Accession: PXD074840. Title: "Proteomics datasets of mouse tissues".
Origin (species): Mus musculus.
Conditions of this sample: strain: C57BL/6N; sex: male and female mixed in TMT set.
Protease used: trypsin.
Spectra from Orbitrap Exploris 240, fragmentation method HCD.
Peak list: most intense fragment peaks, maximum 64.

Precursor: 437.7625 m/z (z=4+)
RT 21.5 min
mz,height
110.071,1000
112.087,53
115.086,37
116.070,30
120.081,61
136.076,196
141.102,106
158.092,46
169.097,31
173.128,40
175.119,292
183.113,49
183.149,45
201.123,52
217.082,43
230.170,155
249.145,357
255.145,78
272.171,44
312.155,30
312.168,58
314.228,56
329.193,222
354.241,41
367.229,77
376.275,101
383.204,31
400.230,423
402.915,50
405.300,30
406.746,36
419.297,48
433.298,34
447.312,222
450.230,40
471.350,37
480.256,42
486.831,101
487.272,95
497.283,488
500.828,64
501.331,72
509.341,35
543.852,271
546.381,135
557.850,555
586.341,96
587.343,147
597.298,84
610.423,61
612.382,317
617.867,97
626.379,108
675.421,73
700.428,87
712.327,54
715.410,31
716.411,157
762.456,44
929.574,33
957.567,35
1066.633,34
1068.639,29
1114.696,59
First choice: (+229.16)-KLRPLYNHPAGPR (0.90); alternatively K(+229.16)LRPLYNHPAGPR (0.10)
The site of the modification is ambiguous.
Molecular formula: C77[13C]4H131N24[15N]O18
Calculated mass: 1747.0208 Da
Error: +0.0 ppm
Bonds covered: 10 of 12
Species: Mus musculus
Precursor neutral mass: 1747.021 Da
Order taken from the database: K1-L2, P4-L5
Peak annotations, taking the likeliest candidate:
* 110.071 = immonium H
* 557.850 = b7^2
* 497.283 = y5
* 400.230 = y4
* 249.145 = y5^2
* 175.119 = y1
* 329.193 = y3
* 136.076 = immonium Y
* 230.170 = cleaved tag
* 626.379 = b8^2
* 141.102 = internal PA-CO
* 617.867 = b8-NH3^2
* 255.145 = y2-NH3
* 501.331 = b6^2 13C
* 500.828 = b6^2
* 610.423 = b3-NH3
* 1114.696 = b7
* 312.168 = y3-NH3
* 314.228 = b3^2
* 112.087 = immonium R-NH3
* 419.297 = b5^2
* 158.092 = y1-NH3
* 272.171 = y2
* 480.256 = y5-NH3
* 354.241 = b4-NH3^2
* 471.350 = b2
* 169.097 = internal PA
* 383.204 = y4-NH3